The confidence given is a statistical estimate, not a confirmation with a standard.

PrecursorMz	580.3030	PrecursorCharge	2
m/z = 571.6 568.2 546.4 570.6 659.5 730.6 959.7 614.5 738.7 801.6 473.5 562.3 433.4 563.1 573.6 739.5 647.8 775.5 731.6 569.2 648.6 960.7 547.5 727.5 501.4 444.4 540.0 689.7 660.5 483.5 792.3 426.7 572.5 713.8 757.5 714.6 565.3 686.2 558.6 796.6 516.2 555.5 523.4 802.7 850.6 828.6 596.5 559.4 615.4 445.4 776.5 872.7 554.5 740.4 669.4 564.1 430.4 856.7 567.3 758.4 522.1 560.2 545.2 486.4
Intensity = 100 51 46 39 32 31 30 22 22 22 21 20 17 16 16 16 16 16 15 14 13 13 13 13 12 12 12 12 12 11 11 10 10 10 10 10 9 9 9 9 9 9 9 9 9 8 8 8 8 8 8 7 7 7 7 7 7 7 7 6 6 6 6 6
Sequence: AESAAAIIEER
Estimated confidence: firm
Mods: none
Precursor error: +2.9 ppm
Matched intensity: 43%
Residues whose order the peaks leave open: A1-E2, E10-R11
Ions assigned:
* 430.4 = b5
* 433.4 = y3
* 501.4 = b6
* 546.4 = y4
* 547.5 = y4 13C
* 571.6 = prec-H2O(2+)
* 614.5 = b7
* 615.4 = b7 13C
* 659.5 = y5
* 660.5 = y5 13C
* 727.5 = b8
* 730.6 = y6
* 731.6 = y6 13C
* 801.6 = y7
* 802.7 = y7 13C
* 856.7 = b9
* 872.7 = y8
* 959.7 = y9
* 960.7 = y9 13C

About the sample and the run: Source species: Selaginella moellendorffii. The sample: run type: fraction series; material: green tissue; extract: native protein extract, size exclusion chromatography; fraction: SEC fraction 05. The peptides come from proteins digested with trypsin. The mass spectrometer used for acquisition was Orbitrap Fusion Lumos. The fragment scans are low resolution (about ±0.5 m/z).